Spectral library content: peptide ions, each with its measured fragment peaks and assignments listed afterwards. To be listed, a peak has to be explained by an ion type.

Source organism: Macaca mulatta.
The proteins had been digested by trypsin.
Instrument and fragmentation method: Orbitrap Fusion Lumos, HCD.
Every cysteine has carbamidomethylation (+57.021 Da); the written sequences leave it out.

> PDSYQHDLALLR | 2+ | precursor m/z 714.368
MZ=136.076 height=14 id=imm. Y
MZ=175.119 height=25 id=y1
MZ=185.092 height=17 id=a2
MZ=213.087 height=23 id=b2
MZ=300.120 height=22 id=b3
MZ=401.287 height=16 id=y3
MZ=435.188 height=11 id=a4
MZ=463.187 height=13 id=b4
MZ=472.325 height=16 id=y4
MZ=474.279 height=15 id=y8-H2O 2+
MZ=474.767 height=12 id=y8-NH3 2+
MZ=585.409 height=23 id=y5
MZ=591.241 height=16 id=b5
MZ=608.328 height=53 id=y10 2+
MZ=665.843 height=22 id=y11 2+
MZ=700.437 height=43 id=y6
MZ=705.859 height=21 id=p-NH3 2+
MZ=728.306 height=17 id=b6
MZ=837.495 height=100 id=y7
MZ=948.529 height=10 id=y8-NH3
MZ=965.553 height=56 id=y8
MZ=1027.445 height=11 id=b9
MZ=1128.607 height=13 id=y9
MZ=1215.647 height=28 id=y10
MZ=1330.669 height=13 id=y11
MZ=1331.682 height=13 id=y11 13C
ID confidence: 99%